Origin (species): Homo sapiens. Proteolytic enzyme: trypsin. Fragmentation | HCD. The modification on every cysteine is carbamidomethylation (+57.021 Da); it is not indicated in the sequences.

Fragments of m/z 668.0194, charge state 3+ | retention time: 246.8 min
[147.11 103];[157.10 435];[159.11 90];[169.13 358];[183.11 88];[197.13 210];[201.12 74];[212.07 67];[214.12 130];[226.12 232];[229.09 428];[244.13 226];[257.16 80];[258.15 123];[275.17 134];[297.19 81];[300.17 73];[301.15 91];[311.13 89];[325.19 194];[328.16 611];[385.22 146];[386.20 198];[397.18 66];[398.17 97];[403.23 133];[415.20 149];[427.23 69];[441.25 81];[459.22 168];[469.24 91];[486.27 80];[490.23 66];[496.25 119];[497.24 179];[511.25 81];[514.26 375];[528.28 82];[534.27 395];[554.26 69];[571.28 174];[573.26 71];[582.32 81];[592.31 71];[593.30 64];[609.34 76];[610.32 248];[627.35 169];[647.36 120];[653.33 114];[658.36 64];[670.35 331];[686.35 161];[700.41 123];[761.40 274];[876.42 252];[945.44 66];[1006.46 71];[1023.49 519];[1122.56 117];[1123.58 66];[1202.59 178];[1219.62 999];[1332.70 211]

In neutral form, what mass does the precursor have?
2001.036 Da, i.e. (m/z − 1.00728) × 3.

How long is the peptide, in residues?
17 residues.

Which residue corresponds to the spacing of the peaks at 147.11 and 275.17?
The step is 128.06; glutamine (Q) has residue mass 128.06 and matches it.

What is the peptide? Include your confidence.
{"[+43.0058]-ISVNNVLPVFDNLMQQK": "99%"}

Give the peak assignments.
1219.62 y10 | 328.16 int. VNN | 1023.49 y8 | 157.10 b1 | 229.09 int. NN | 534.27 y4 | 169.13 int. PV-28 | 670.35 b6 | 761.40 y6 | 876.42 y7 | 226.12 b2-18 | 244.13 b2 | 1332.70 y11 | 197.13 int. PV | 386.20 y3-17 | 325.19 b3-18 | 1202.59 y10-17 | 571.28 b5 | 459.22 int. PVFD | 686.35 int. PVFDNL | 415.20 int. SVNN | 385.22 y3-18 | 275.17 y2 | 403.23 y3 | 214.12 int. VN | 258.15 y2-17 | 647.36 y5 | 1122.56 y9 | 653.33 b6-17 | 147.11 y1 | 301.15 int. SVN | 441.25 int. NNVL | 257.16 y2-18 | 1006.46 y8-17 | 427.23 int. VNNV | 554.26 b5-17 | 490.23 int. FDNL

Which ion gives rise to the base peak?
Identity of m/z 1219.62: y10 - the last 10 residues (PVFDNLMQQK), charge 1+.

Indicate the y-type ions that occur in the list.
y1, y2, y3, y4, y5, y6, y7, y8, y9, y10 and y11.